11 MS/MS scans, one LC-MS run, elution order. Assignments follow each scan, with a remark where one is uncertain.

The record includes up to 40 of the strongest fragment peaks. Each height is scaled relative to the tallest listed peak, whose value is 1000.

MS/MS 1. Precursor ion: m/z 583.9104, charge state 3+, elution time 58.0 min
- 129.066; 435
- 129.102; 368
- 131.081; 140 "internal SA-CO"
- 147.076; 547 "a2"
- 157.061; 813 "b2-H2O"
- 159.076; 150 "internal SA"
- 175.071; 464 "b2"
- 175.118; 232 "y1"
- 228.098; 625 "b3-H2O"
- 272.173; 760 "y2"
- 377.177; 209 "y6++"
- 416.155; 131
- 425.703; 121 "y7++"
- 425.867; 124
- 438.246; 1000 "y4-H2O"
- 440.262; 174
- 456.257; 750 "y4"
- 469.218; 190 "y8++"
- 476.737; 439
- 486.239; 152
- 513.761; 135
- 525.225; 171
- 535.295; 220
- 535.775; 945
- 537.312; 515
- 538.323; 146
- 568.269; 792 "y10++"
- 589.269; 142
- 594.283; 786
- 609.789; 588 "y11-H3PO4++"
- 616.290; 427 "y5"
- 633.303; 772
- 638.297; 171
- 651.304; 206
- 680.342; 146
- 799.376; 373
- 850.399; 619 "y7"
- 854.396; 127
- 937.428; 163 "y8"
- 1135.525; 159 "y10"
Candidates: {"SSASTT[+79.9663]PTSPHC[+57.0215]PSPR": 0.85}
Share of listed intensity explained: 57% | Species: Caenorhabditis elegans

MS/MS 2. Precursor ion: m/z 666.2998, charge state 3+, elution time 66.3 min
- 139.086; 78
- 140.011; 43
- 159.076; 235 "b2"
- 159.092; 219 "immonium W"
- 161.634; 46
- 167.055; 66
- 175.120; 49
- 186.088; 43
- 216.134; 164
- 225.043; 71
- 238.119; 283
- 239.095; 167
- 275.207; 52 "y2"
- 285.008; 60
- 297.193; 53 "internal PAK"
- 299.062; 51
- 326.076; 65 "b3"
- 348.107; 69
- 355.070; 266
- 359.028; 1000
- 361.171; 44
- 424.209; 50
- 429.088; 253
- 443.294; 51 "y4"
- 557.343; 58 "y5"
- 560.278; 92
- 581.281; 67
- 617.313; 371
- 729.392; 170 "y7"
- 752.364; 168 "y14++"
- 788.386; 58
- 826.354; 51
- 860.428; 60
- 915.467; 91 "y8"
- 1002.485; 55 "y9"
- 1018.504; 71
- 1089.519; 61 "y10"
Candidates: {"SAS[+79.9663]PATANQSSWGDNPAKK": 0.95}
Share of listed intensity explained: 26% | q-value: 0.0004 | Species: Caenorhabditis elegans

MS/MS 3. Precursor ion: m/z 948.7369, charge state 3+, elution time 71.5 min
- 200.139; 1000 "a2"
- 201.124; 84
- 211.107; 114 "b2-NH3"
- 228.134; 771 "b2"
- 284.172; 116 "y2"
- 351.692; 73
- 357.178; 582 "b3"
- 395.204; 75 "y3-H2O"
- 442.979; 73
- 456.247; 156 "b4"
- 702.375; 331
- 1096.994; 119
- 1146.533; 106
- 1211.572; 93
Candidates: {"NLEVVDEEQEDGKS[+79.9663]ENGS[+79.9663]AKIEHK": 0.60}

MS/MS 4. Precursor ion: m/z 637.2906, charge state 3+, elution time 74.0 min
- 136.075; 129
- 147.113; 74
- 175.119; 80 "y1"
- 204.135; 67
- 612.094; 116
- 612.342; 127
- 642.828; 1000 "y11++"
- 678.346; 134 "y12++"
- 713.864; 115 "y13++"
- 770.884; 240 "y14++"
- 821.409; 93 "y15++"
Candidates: {"TS[+79.9663]TNAAPQSSERPAWAR": 0.50, "T[+79.9663]STNAAPQSSERPAWAR": 0.35}
Species: Caenorhabditis elegans

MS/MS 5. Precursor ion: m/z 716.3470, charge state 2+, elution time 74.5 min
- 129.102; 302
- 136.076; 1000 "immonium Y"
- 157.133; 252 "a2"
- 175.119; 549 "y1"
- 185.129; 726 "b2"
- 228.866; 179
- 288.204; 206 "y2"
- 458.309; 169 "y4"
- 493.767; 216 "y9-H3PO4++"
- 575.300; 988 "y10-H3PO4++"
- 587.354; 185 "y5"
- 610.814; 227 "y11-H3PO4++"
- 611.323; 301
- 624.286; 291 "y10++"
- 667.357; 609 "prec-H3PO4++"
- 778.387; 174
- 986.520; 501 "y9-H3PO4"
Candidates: {"IAYS[+79.9663]DSKEAVIR": 0.50, "IAYSDS[+79.9663]KEAVIR": 0.50}
Species: Caenorhabditis elegans

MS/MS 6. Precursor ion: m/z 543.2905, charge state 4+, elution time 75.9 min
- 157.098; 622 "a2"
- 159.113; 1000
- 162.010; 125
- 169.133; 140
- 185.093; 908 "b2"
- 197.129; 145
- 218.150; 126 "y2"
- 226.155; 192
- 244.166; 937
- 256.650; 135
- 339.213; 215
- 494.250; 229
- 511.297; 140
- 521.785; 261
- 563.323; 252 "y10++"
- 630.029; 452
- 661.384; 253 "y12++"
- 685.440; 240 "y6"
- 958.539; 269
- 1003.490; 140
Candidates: {"SPS[+79.9663]EVRIPVTTTHTRPIAK": 0.65, "S[+79.9663]PSEVRIPVTTTHTRPIAK": 0.20}
Species: Caenorhabditis elegans

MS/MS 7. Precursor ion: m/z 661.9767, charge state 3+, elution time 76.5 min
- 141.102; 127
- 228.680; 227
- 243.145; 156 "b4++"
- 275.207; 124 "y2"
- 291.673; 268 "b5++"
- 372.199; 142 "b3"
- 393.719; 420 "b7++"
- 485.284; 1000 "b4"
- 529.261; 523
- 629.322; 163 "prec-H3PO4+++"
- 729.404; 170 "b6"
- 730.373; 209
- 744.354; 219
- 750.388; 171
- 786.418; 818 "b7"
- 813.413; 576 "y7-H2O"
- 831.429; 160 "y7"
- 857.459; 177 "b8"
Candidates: {"RSQLPFGAES[+79.9663]PSDQEKK": 0.70, "RSQLPFGAESPS[+79.9663]DQEKK": 0.25}
Species: Caenorhabditis elegans

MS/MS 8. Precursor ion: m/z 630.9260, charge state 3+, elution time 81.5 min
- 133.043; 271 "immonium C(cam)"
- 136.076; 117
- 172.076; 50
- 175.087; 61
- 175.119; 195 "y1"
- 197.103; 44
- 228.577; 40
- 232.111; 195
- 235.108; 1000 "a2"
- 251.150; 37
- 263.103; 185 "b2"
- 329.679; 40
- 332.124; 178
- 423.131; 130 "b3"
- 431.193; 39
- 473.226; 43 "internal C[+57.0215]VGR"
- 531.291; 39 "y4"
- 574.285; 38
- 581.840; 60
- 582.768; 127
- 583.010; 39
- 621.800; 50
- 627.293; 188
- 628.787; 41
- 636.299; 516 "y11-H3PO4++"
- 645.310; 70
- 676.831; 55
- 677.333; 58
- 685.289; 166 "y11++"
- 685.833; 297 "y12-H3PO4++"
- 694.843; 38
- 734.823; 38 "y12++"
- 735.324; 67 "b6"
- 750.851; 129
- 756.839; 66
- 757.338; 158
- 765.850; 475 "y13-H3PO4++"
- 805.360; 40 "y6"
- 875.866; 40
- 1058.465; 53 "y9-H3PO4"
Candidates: {"DFC[+57.0215]VGRPSS[+79.9663]C[+57.0215]NLNER": 0.50, "DFC[+57.0215]VGRPS[+79.9663]SC[+57.0215]NLNER": 0.45}
Species: Caenorhabditis elegans

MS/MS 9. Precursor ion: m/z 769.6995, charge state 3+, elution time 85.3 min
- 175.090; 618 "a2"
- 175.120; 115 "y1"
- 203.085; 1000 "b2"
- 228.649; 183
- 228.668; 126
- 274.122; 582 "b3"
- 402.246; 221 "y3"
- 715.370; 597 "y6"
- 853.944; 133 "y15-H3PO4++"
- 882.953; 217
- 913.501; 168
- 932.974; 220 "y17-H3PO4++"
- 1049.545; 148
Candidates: {"AMAATGPVQEEGRIT[+79.9663]PTDINR": 0.90}
Share of listed intensity explained: 81% | Species: Caenorhabditis elegans

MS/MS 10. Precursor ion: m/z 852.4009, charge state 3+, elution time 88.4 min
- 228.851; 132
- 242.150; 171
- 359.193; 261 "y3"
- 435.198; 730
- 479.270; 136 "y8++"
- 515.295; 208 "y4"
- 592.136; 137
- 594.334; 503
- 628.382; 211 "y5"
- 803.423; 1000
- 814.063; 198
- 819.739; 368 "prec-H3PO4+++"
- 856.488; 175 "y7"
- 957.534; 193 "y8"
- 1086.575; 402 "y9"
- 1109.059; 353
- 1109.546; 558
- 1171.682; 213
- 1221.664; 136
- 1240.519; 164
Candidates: {"KALNTTESS[+79.9663]DDGGLETEVLRPDK": 0.30, "KALNTTES[+79.9663]SDDGGLETEVLRPDK": 0.25, "KALNTT[+79.9663]ESSDDGGLETEVLRPDK": 0.15, "KALNT[+79.9663]TESSDDGGLETEVLRPDK": 0.15}
Species: Caenorhabditis elegans

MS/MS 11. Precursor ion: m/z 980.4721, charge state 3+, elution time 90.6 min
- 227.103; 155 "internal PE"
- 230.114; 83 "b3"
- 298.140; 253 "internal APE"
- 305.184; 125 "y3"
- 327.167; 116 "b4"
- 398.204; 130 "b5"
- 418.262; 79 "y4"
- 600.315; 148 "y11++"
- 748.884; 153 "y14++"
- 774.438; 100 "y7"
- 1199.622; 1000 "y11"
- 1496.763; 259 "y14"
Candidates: {"SAAPAPEPKT[+79.9663]PTNTPAEPAEQVQEITGK": 0.60, "SAAPAPEPKTPTNT[+79.9663]PAEPAEQVQEITGK": 0.15, "SAAPAPEPKTPT[+79.9663]NTPAEPAEQVQEITGK": 0.15}
Species: Caenorhabditis elegans

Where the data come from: The sample material stems from Caenorhabditis elegans. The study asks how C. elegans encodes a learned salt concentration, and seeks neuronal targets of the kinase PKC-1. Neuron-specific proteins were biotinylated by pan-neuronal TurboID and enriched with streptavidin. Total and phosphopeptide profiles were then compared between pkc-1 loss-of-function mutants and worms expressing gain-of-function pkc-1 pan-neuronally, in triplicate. Sample details: material: whole animals, neuronal proteins labelled by TurboID; genotype: pan-neuronal pkc-1(A160E) gain of function; pan-neuronal TurboID; time: young adult; extract: streptavidin-enriched proteins, phosphopeptides. Peptides were generated by digestion with trypsin. For these measurements the instrument was Q Exactive HF and fragmentation was done by HCD.